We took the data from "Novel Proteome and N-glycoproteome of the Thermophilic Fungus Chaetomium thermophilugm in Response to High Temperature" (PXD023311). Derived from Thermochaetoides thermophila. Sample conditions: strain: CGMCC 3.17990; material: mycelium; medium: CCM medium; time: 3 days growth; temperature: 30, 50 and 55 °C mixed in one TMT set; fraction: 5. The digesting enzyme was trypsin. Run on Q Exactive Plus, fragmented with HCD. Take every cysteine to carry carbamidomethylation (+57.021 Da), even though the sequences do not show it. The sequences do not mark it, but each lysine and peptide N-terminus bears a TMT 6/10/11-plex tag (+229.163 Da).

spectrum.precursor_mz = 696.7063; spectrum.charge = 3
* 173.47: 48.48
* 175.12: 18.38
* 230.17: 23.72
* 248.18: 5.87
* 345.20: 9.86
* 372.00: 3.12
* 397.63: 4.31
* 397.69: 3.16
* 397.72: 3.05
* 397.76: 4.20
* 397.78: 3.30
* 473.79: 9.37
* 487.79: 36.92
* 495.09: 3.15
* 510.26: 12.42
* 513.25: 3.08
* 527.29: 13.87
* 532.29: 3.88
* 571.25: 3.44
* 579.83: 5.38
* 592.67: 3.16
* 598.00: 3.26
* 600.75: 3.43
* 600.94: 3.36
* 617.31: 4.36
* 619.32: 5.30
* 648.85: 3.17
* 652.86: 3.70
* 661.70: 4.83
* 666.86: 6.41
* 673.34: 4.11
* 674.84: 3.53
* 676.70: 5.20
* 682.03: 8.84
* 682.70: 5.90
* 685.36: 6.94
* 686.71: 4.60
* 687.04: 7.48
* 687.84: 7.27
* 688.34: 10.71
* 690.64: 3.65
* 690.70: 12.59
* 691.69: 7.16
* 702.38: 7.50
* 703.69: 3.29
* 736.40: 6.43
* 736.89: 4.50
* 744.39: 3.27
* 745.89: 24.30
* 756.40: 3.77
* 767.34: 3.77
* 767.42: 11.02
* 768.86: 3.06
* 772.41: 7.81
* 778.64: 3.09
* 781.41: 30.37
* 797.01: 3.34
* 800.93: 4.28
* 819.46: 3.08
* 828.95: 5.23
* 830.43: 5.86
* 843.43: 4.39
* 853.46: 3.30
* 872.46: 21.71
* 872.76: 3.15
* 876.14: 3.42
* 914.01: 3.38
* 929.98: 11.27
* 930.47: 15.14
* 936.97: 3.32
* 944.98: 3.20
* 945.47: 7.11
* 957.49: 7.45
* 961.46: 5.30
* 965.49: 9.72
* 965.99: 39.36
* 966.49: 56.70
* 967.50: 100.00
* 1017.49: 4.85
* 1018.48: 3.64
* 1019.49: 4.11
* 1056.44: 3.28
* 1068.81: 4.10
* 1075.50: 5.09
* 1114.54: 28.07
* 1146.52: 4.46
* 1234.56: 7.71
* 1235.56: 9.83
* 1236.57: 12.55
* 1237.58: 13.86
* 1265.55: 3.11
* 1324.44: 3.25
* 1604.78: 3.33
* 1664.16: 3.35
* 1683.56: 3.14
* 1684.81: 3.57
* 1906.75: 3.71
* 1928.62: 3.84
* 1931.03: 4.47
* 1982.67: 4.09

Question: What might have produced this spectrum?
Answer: DSGGAKPSSSASAPPGTR
Est. probability: 99%
Could also be: -

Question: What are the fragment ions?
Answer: y(1) (175.12), whole tag (230.17), b(1) (345.20), b(6)²⁺ (487.79), y(5)-NH3 (510.26), y(5) (527.29), b(8)²⁺ (579.83), b(5) (617.31), b(10)²⁺ (666.86), y(7) (685.36), p-H2O³⁺ (690.70), b(11)²⁺ (702.38), y(13)²⁺ (736.40), b(12)-H2O²⁺ (736.89), b(12)²⁺ (745.89), y(8) (756.40), b(13)-H2O²⁺ (772.41), b(13)²⁺ (781.41), y(16)²⁺ (828.95), y(9) (843.43), y(17)²⁺ (872.46), y(10) (930.47), y(11) (1017.49), y(12) (1114.54)
Further peaks fit a co-eluting peptide: SNTSPNMGQAR [z=2] - b(3) (532.29), b(4) (619.32), b(7) (961.46), b(8) (1018.48), y(10) (1075.50)